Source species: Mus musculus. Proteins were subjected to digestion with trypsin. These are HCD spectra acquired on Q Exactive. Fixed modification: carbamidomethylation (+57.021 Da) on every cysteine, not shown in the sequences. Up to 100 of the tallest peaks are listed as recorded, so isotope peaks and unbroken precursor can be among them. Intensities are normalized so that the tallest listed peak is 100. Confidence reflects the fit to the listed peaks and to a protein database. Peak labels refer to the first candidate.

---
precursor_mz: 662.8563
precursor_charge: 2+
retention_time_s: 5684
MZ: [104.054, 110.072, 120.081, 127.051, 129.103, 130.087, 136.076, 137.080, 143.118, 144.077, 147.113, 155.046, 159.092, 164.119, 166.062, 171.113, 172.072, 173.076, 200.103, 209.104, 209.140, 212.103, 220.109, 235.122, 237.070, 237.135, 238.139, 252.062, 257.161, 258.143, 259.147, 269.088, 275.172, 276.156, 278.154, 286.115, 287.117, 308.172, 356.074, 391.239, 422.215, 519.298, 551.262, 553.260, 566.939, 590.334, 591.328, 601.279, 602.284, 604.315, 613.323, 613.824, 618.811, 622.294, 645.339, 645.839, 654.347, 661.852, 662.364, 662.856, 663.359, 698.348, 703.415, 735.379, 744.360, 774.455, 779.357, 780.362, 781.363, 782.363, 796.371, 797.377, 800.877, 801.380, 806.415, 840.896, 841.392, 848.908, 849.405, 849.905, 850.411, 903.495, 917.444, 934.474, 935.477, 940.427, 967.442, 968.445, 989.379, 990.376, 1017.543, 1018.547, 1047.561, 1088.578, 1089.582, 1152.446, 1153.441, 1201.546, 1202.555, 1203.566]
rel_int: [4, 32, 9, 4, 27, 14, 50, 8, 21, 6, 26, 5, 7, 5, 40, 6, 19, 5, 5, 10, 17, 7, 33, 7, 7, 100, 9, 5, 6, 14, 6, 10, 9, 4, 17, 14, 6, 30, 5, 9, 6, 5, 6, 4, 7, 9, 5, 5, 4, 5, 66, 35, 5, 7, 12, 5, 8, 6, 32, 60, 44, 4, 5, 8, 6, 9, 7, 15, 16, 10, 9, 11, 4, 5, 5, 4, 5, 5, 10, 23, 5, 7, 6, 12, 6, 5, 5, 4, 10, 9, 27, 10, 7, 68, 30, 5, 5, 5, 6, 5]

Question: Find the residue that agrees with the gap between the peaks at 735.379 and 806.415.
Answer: Observed 71.036, residue mass 71.037, matched to alanine (A).

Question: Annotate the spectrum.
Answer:
y1 +K	147.113
y2 +M	278.154
y3 +L	391.239
y4 +Q	519.298
y5 +A	590.334
y6 +I	703.415
y7 +A	774.455
y8 +Q(deam)	903.495
y9 +N	1017.543
y10 +A	1088.578
y11(2+) +H	613.323
b2 +VH	237.135
b3 +A	308.172
b4 +N	422.215
b5 +Q(deam)	551.262
b6 +A	622.294
b7 +I	735.379
b8 +A	806.415
b9 +Q	934.474
b10 +L	1047.561
y1-H2O	129.103
y1-NH3	130.087
b9-NH3	917.444
a2	209.140
parent-NH3(2+)	654.347
parent(2+)	662.856
internal AQ	200.103
internal HA	209.104
imm M	104.054
imm H	110.072
b2 13C	238.139
y11(2+) 13C	613.824
parent(2+) 13C	663.359
b9 13C	935.477
y9 13C	1018.547
y10 13C	1089.582

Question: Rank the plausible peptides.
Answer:
* VHANQ(deam)AIAQLMK, probability 99%

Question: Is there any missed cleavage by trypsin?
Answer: No missed sites.